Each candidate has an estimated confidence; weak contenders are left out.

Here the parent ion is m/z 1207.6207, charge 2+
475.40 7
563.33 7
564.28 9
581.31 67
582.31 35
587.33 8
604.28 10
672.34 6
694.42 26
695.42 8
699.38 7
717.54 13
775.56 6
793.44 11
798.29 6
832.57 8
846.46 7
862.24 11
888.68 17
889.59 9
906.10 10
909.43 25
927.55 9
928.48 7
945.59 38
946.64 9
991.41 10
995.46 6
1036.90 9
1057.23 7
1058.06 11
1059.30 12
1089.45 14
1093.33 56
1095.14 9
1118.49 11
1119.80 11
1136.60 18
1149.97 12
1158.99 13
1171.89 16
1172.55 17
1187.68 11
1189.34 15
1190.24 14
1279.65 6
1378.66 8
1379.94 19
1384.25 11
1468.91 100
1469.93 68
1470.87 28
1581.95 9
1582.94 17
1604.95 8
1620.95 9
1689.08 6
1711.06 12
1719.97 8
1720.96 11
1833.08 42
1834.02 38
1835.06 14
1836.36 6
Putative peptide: VEPETFEIPQAHEIVIPSYSK as its M+1 isotope (prob. 99%)
Modified residues: none | Bond coverage: 8 of 20 | Protein: SWI/SNF complex subunit SWI3 (SWI3, P32591) | Residues: 292-312 | Neutral mass: 2413.227 Da (M+1 peak)
Peak labels:
563.33 y(5)-H2O
564.28 y(5)-NH3
581.31 y(5)
694.42 y(6)
695.42 y(6) 13C
775.56 y(7)-H2O
793.44 y(7)
832.57 b(7)
888.68 y(8)-H2O
927.55 b(8)-H2O
945.59 b(8)
946.64 b(8) 13C
1093.33 y(19)^2
1378.66 b(12)
1468.91 y(13)
1469.93 y(13) 13C
1581.95 y(14)
1620.95 b(14)
1711.06 y(15)
1719.97 b(15)
1833.08 b(16)
1834.02 b(16) 13C

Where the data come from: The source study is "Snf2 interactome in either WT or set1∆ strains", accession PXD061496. Sample from Saccharomyces cerevisiae. The study asks whether the histone H3K4 methyltransferase complex SET1C/COMPASS interacts with and methylates the SWI/SNF remodeler subunit Snf2 in vivo. GFP-tagged Snf2 was affinity-purified with GFP nanobodies from wild-type and set1 deletion yeast strains (three biological replicates each, plus untagged controls), and co-purifying proteins and modifications were identified by LC-MS/MS. The sample: material: Snf2-GFP affinity purification; extract: GFP nanobody pull-down, in-gel trypsin digest. The digest was prepared with trypsin. Instrument of acquisition: Orbitrap Fusion. Low-resolution MS/MS; allow 0.5 m/z on fragment masses.